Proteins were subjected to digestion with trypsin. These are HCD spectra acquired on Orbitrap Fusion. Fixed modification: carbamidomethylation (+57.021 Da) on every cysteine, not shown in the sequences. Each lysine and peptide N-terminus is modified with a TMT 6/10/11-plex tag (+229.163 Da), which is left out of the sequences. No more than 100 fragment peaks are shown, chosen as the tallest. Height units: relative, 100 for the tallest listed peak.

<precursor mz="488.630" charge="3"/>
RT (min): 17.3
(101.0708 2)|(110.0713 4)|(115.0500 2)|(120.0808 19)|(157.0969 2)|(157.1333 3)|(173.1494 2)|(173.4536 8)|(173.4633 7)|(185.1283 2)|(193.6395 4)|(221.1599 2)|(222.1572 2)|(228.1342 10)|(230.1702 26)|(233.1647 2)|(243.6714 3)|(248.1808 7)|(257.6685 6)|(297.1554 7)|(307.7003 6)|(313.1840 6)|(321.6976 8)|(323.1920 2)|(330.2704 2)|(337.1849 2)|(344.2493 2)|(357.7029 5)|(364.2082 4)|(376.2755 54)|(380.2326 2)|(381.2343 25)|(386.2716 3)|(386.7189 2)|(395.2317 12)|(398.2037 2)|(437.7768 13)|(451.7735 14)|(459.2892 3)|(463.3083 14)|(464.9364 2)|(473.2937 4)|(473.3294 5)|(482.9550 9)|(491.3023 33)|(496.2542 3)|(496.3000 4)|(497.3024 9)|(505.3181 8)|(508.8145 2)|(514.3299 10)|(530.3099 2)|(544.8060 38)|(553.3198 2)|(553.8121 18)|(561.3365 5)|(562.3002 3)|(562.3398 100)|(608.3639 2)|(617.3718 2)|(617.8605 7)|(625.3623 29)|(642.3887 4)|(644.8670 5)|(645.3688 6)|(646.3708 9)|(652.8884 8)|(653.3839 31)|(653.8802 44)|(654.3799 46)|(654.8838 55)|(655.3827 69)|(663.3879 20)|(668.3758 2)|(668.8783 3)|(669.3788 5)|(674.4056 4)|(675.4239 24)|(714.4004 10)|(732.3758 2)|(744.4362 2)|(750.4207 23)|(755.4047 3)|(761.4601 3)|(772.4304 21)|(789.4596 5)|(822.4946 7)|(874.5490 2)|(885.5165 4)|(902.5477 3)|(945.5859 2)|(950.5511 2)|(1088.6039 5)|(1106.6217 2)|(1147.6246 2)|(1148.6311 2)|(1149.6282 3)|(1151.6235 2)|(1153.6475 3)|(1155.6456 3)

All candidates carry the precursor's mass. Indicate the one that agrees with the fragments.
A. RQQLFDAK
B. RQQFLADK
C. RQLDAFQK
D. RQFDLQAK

Option B: RQQFLADK. How many b and y ions does each candidate match? 14 for A, 18 for B, 8 for C and 8 for D.

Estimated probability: 0.99
Peak labels: imm. Q at 101.07; imm. F at 120.08; internal LA-CO at 157.13; internal LA at 185.13; b1 2+ at 193.64; tag ion at 230.17; b2 2+ at 257.67; b3-NH3 2+ at 313.18; b3 2+ at 321.70; y1 at 376.28; b1 at 386.27; b4-NH3 2+ at 386.72; b4 2+ at 395.23; b5 2+ at 451.77; y2-H2O at 473.29; precursor-NH3 3+ at 482.96; y2 at 491.30; b2-NH3 at 497.30; b2 at 514.33; b7 2+ at 544.81; y3 at 562.34; b3-NH3 at 625.36; b3 at 642.39; y4 at 675.42; a4 at 761.46; b4-NH3 at 772.43; b4 at 789.46; y5 at 822.49; a5 at 874.55; b5-NH3 at 885.52; b5 at 902.55; y6 at 950.55; b7 at 1088.60